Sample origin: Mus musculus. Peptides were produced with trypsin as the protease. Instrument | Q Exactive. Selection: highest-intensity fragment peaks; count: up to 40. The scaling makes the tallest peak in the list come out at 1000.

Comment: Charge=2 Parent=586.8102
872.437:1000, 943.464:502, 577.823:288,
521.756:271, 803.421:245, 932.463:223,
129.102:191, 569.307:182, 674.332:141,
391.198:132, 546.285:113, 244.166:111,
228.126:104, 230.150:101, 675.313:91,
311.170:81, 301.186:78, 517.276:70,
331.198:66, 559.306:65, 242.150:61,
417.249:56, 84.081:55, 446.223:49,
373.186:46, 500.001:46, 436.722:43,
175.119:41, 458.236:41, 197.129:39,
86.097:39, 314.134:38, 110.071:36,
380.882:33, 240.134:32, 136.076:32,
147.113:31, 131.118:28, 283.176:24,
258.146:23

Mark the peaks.
y1	147.113
y2	244.166
y3	331.198
y4	446.223
y5	559.306
y6	674.332
y8	872.437
y8^2	436.722
y9	943.464
b2	230.150
b3	301.186
y1-18	129.102
b3-18	283.176
int(PTD)	314.134
Imm-K-17	84.081
Imm-L/I	86.097

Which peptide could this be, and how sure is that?
TKAPTDIDSPK - 99%

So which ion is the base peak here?
The peak at m/z 872.437 comes from y8, that is, the last 8 residues (PTDIDSPK), charge 1+.

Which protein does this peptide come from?
Tenascin-N (Tnn, Q80Z71), residues 613 to 623.

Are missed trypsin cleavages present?
Yes; the enzyme missed 1, after K2.